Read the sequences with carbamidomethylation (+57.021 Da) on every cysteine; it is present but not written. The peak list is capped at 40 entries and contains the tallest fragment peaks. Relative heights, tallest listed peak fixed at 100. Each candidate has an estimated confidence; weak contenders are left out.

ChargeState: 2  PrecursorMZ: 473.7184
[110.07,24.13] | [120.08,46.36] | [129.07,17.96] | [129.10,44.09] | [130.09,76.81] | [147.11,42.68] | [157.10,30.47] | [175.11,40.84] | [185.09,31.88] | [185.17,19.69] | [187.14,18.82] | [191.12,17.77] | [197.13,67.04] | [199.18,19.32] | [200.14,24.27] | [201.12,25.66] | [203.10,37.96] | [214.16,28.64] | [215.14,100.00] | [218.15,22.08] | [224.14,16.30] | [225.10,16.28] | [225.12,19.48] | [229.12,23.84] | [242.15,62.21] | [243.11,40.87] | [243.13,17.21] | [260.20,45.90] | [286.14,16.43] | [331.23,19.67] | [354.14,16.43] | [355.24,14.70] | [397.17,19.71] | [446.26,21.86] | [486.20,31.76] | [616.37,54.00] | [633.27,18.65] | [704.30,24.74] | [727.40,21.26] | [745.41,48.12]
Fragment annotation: a2 at 215.14, imm F at 120.08, y2 at 243.11, y4 at 486.20, y6 at 704.30, imm H at 110.07, b2-H2O at 225.12, y5 at 633.27, b2 at 243.13, y3-NH3 at 354.14, y2-H2O at 225.10
Possible sequences: {"EIAFDQHS": "near certain, 98%"}
Modified residues: none; Elemental formula: C41H59N11O15; Precursor mass error: +3.2 ppm; Explained intensity: 28%; Order not fixed by the main ion series: E1-I2, D5-Q6, H7-S8

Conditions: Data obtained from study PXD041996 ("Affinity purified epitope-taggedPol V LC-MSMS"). The sample comes from Arabidopsis thaliana. The sample: strain: T87 cell line; material: cultured cells; genotype: stably expressing 3xFLAG-10xHis-NRPE1 and GFP; extract: anti-FLAG affinity purified Pol V complex; medium: JPL3 medium. Digested with trypsin. For these measurements the instrument was Q Exactive and fragmentation was done by HCD.